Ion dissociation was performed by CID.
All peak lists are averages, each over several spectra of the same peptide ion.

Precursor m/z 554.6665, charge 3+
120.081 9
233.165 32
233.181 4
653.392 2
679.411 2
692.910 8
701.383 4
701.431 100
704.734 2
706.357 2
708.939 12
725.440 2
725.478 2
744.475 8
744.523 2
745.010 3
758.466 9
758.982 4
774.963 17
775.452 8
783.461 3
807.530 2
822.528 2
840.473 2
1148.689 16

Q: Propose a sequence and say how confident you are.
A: IFPRPTAGPLRPIVQ [almost certain]

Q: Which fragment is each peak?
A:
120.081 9 imm(F)
233.165 32 a2+
233.181 4 ?
653.392 2 ?
679.411 2 ?
692.910 8 y13-NH3++
701.383 4 ?
701.431 100 y13++
704.734 2 ?
706.357 2 ?
708.939 12 b13++
725.440 2 ?
725.478 2 y6+
744.475 8 ?
744.523 2 ?
745.010 3 ?
758.466 9 b14++
758.982 4 ?
774.963 17 y14++
775.452 8 y14++ M+1
783.461 3 b7+
807.530 2 ?
822.528 2 y7+
840.473 2 b8+
1148.689 16 y11+

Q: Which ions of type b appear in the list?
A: b7, b8, b13 and b14.

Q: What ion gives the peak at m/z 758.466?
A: It is b14++ at m/z 758.466: the first 14 residues (IFPRPTAGPLRPIV), charge 2+.

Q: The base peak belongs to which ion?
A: The peak at m/z 701.431 is the ion y13++, which here means the last 13 residues (PRPTAGPLRPIVQ), charge 2+.

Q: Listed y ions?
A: y6, y7, y11, y13 and y14.